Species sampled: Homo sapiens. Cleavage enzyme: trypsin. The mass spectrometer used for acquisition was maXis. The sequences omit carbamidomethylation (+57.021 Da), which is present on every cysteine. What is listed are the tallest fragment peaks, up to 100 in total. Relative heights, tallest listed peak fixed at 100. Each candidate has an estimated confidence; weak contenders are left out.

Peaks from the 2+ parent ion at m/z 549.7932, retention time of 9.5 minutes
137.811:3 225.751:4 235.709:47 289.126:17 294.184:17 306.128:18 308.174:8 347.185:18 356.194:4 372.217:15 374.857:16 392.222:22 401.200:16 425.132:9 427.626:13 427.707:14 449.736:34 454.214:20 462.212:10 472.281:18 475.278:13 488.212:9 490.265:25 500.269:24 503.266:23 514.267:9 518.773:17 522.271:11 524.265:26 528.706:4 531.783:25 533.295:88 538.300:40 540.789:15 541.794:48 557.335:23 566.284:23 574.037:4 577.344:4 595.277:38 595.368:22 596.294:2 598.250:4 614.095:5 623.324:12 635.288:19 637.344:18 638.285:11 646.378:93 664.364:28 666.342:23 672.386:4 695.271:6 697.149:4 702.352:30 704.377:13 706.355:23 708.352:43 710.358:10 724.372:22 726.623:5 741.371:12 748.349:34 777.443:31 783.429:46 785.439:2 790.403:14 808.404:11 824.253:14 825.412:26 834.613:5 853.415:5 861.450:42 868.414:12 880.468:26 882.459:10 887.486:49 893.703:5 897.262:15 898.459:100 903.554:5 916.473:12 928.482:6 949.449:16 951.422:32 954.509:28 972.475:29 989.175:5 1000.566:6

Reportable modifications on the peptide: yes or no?
No modification to report.

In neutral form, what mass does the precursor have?
A neutral mass of 1097.572 Da follows from (m/z − 1.00728) × 2.

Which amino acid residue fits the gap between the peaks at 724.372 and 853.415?
Observed 129.043, residue mass 129.043, matched to glutamate (E).

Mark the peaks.
y5: 533.30
y6 +L: 646.38
y7 +H: 783.43
y7²⁺: 392.22
y8 +D: 898.46
y8²⁺: 449.74
b5: 566.28
b6 +G: 623.32
b7 +T: 724.37
b8 +E: 853.42
y8-H2O: 880.47
y9-H2O²⁺: 490.27
b7-H2O: 706.36
a5: 538.30
a8: 825.41
precursor-H2O²⁺: 540.79
internal HLG: 308.17

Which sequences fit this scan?
TVDHLGTEVK
Assignment confidence: 0.99

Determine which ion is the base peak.
For m/z 898.459, the assignment is y8: the last 8 residues (DHLGTEVK), charge 1+.

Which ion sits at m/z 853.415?
The peak at m/z 853.415 comes from b8, that is, the first 8 residues (TVDHLGTE), charge 1+.

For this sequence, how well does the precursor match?
Referenced to the computed m/z of 549.7931, the error is +0.1 ppm.

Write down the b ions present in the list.
b5, b6, b7 and b8.